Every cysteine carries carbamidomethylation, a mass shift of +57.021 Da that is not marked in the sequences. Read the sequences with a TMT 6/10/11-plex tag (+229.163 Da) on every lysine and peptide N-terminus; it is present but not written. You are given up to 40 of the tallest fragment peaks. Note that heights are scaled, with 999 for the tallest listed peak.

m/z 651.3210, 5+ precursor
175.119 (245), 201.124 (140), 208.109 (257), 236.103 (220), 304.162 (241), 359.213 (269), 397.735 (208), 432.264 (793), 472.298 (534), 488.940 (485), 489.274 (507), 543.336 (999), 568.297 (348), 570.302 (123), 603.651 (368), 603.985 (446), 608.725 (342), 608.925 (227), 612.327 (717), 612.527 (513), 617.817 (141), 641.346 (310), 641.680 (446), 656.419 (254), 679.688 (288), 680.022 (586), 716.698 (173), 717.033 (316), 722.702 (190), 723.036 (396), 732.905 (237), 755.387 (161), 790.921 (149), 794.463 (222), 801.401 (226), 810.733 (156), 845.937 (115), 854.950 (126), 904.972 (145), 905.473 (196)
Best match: ELALS[Phospho]S[Phospho]PEDLTQDFEELKREER [95%]
Elemental formula: C128[13C]8H222N32[15N]2O53P2 | Mass error: +8.6 ppm | Explained intensity: 57% | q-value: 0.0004 | Measured neutral mass: 3251.569 Da
Peak assignments: 543.336 = b3; 680.022 = y14³⁺ M+1; 472.298 = b2; 489.274 = y9³⁺ M+1; 488.940 = y9³⁺; 603.985 = y12³⁺ M+1; 641.680 = y13³⁺ M+1; 723.036 = y15³⁺ M+1; 603.651 = y12³⁺; 641.346 = y13³⁺; 679.688 = y14³⁺; 359.213 = b1; 656.419 = b4; 175.119 = y1; 304.162 = y2; 732.905 = y9²⁺; 905.473 = y12²⁺ M+1; 722.702 = y15³⁺; 904.972 = y12²⁺; 845.937 = y11-NH3²⁺

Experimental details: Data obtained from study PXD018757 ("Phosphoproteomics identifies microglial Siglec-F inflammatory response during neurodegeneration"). Sampled organism(s): Mus musculus. The sample: method: TMT labelled, phosphopeptide enrichment, LC-MS/MS. Cleavage enzyme: trypsin. The peptide ions were fragmented by HCD.